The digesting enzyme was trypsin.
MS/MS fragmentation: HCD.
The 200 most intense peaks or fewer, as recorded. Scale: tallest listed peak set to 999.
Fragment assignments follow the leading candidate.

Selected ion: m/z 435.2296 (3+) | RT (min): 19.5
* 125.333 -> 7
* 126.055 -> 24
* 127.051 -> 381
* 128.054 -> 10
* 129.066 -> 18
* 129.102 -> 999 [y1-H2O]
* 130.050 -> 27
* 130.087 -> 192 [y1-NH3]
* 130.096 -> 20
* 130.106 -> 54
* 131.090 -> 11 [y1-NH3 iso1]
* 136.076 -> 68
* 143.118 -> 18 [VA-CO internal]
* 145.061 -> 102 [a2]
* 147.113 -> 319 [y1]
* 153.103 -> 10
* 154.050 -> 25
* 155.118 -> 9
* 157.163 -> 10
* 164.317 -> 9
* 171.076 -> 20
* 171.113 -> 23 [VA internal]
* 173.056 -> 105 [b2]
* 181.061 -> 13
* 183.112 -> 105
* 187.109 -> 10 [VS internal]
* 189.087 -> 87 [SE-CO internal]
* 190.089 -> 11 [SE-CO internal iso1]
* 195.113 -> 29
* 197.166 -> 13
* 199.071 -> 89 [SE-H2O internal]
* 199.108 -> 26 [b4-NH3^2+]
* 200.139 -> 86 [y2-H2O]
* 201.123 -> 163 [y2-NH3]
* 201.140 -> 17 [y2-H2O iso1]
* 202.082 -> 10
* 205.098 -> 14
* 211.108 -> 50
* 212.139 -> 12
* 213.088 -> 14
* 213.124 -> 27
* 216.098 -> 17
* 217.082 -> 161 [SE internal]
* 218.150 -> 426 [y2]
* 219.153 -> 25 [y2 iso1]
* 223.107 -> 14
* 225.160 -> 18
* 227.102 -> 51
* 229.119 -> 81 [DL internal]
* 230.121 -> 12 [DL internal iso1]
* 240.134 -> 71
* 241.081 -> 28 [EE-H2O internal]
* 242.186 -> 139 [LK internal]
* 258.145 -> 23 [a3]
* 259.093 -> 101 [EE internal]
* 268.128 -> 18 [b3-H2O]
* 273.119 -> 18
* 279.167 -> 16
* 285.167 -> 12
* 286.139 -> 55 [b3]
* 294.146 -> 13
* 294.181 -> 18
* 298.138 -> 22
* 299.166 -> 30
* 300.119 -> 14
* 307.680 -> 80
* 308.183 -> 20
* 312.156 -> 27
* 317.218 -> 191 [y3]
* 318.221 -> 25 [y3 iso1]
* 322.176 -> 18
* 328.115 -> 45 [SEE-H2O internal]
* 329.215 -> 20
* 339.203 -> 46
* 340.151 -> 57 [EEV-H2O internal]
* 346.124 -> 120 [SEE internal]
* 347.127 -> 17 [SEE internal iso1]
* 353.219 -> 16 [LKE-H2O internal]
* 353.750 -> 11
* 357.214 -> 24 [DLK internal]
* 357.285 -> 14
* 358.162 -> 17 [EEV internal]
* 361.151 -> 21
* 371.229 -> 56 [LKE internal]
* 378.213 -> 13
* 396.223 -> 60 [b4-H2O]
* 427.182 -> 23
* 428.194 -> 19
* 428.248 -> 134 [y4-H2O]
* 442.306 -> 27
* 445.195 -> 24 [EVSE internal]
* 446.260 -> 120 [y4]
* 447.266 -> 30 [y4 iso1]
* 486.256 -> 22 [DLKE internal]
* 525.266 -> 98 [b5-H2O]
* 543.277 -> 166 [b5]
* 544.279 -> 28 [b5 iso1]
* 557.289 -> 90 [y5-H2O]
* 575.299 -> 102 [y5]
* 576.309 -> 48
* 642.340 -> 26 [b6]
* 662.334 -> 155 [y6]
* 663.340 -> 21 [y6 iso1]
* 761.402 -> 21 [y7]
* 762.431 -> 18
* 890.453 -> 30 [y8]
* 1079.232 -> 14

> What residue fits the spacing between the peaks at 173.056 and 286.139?
The match is leucine or isoleucine (L/I): gap 113.083, residue mass 113.084.

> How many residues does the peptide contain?
12 residues.

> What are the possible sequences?
GDLKEVSEEVAK 0.99

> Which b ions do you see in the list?
b2, b3, b5 and b6.